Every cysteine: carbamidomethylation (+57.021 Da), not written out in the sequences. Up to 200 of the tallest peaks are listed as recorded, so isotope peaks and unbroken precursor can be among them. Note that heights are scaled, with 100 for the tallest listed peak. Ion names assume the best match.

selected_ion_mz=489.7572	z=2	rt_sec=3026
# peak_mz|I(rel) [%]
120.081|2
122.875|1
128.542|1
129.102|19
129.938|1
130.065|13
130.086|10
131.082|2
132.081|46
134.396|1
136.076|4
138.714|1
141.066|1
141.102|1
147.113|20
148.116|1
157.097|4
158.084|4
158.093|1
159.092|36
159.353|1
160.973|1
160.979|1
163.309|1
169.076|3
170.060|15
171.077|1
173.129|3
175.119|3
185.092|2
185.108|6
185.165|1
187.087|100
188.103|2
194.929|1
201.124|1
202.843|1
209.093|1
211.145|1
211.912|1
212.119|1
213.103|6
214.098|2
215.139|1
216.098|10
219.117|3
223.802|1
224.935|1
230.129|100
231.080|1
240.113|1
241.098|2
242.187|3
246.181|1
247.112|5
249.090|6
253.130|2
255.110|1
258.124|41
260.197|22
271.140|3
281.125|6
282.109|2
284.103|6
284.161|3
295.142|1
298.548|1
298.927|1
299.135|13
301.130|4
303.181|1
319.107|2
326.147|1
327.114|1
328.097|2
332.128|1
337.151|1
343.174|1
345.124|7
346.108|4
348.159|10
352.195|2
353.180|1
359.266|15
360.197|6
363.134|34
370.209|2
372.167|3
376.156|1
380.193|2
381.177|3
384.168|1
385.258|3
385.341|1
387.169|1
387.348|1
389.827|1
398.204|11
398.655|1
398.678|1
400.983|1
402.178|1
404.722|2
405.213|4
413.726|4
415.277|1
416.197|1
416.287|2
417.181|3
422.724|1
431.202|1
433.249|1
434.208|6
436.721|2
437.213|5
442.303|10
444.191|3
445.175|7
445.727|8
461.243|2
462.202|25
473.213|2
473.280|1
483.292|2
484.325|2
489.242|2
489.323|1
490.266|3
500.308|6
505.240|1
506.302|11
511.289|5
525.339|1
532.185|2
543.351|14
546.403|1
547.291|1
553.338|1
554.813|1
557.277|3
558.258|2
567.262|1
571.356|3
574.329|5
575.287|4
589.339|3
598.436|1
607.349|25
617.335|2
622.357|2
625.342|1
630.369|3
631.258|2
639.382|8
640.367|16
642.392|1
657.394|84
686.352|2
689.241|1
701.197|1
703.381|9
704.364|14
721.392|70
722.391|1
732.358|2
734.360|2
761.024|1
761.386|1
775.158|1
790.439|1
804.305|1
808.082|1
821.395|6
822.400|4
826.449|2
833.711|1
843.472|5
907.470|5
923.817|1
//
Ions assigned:
* 230.129 = a2
* 657.394 = y6-CH4SO
* 721.392 = y6
* 258.124 = b2
* 159.092 = Imm-W
* 363.134 = internal NTM[+15.9949]
* 462.202 = internal NTM[+15.9949]V
* 607.349 = y5
* 260.197 = y2
* 147.113 = y1
* 129.102 = y1-H2O
* 359.266 = y3
* 543.351 = y5-CH4SO
* 704.364 = y6-NH3
* 506.302 = y4
* 442.303 = y4-CH4SO
* 348.159 = internal TM[+15.9949]V
* 130.086 = y1-NH3
* 703.381 = y6-H2O
* 445.727 = y7-NH3++
* 345.124 = internal NTM[+15.9949]-H2O
* 360.197 = internal M[+15.9949]VL
* 843.472 = y7-CH4SO
* 907.470 = y7
* 589.339 = y5-H2O
* 372.167 = b3
* 242.187 = y2-H2O
* 352.195 = y6-H2O++
* 461.243 = internal TM[+15.9949]VL
* 473.213 = b4
* 402.178 = internal WNT
* 148.116 = y1 isotope
* 240.113 = b2-H2O
* 384.168 = internal WNT-H2O
* 722.391 = y6 isotope
Matches:
1. AWNTM[+15.9949]VLK, 99%
Modified residues: oxidation on M5
Error: -0.6 ppm
Bonds covered: 7 of 7
From protein: Glycogen phosphorylase, liver form (PYGL, P06737)
Neutral mass: 977.500 Da

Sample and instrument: The origin of the sample is Homo sapiens. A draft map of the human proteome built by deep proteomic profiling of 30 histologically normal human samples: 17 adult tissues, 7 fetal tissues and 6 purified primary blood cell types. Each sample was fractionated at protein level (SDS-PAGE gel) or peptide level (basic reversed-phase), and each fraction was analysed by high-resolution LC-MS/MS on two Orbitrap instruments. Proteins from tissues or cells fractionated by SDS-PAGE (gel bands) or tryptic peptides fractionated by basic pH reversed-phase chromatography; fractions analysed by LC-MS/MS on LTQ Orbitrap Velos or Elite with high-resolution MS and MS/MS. Enzyme used for proteolysis: trypsin. Ions fragmented via HCD.